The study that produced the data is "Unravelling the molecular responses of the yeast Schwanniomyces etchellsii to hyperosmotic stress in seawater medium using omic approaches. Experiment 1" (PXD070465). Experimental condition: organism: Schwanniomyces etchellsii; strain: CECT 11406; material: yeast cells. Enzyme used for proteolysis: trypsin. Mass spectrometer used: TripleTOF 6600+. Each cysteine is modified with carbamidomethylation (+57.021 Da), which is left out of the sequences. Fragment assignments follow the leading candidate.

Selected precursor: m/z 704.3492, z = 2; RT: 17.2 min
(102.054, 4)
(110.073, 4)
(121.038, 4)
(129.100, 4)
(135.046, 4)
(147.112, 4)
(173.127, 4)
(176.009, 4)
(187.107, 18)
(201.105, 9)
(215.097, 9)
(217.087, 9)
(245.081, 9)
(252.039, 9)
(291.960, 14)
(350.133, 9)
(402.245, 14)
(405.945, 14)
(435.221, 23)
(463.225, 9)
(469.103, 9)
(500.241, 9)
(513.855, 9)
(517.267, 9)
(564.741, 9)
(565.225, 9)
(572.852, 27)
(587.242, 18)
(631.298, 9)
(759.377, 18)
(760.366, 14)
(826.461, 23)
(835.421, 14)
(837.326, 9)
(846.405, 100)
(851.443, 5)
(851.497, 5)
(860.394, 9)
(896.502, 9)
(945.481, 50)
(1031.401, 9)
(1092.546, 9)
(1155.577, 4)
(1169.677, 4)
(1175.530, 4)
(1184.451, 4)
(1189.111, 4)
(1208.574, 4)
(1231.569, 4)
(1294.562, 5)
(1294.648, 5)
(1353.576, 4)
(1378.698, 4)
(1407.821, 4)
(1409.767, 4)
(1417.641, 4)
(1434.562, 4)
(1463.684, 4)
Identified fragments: 402.245 y3 | 517.267 y4 | 759.377 y6 | 846.405 y7 | 945.481 y8 | 1092.546 y9 | 463.225 b4 | 500.241 y4-NH3 | 631.298 b6-H2O | 760.366 b7-NH3 | 173.127 a2 | 435.221 a4 | 350.133 int SDF
Best hit: LSDFVSQNDLNR
How sure: 99%
Chemical formula: C59H94N18O22
Theoretical neutral mass: 1406.6790 Da
Error: +3.4 ppm
Share of listed intensity explained: 45%
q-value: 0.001
Stretches of unproven order: L1-D3, Q7-N8, L10-R12